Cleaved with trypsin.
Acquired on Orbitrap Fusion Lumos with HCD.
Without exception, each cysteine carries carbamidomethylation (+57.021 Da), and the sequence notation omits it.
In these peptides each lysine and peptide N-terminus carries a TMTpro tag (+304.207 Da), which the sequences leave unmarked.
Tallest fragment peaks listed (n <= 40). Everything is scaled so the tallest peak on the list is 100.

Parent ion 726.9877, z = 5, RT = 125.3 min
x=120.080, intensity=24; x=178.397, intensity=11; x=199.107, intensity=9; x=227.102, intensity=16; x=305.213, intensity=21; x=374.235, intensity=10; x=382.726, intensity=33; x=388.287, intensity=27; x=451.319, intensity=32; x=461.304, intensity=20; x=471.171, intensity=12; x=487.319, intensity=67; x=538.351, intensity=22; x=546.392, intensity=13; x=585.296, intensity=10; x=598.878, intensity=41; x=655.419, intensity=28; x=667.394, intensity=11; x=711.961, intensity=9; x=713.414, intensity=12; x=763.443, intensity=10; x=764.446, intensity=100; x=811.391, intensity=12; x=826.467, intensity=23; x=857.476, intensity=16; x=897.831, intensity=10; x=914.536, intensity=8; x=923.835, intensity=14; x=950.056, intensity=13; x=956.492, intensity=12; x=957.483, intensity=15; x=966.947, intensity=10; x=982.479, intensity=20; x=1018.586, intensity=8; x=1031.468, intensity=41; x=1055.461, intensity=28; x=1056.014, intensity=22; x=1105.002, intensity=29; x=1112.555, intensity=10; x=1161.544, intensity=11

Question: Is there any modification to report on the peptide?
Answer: Yes (phosphorylation on S1).

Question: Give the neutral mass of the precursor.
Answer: (m/z − 1.00728) × 5 = 3629.902 Da.

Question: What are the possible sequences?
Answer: S[Phospho]LPEEDVAEIQHAEEFLIKPESK
Conf.: 0.99

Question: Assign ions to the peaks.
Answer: 120.08 is imm(F), 199.11 is internal PE-CO, 227.10 is internal PE, 305.21 is cleaved tag, 382.73 is y4++, 451.32 is y1+, 471.17 is internal PEED, 487.32 is b2-H3PO4+, 538.35 is y2+, 546.39 is internal IK, 585.30 is b2+, 598.88 is y5++, 655.42 is y6++, 667.39 is y3+, 711.96 is y7++, 713.41 is b4-H3PO4+, 764.45 is y4+, 811.39 is b4+, 826.47 is y16+++, 897.83 is y18+++, 914.54 is y10++, 950.06 is y11++, 956.49 is b19+++, 957.48 is b6-H3PO4+, 966.95 is b14++, 982.48 is b15-H3PO4++, 1018.59 is y12++, 1031.47 is b15++, 1055.46 is b6+, 1056.01 is b16-H3PO4++, 1105.00 is b16++, 1112.56 is b17-H3PO4++, 1161.54 is b17++

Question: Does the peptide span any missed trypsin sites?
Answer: Count: 0.

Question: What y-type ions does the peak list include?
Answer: y1, y2, y3, y4, y5, y6, y7, y10, y11, y12, y16 and y18.

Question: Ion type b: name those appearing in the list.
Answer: b2, b4, b6, b14, b15, b16, b17 and b19.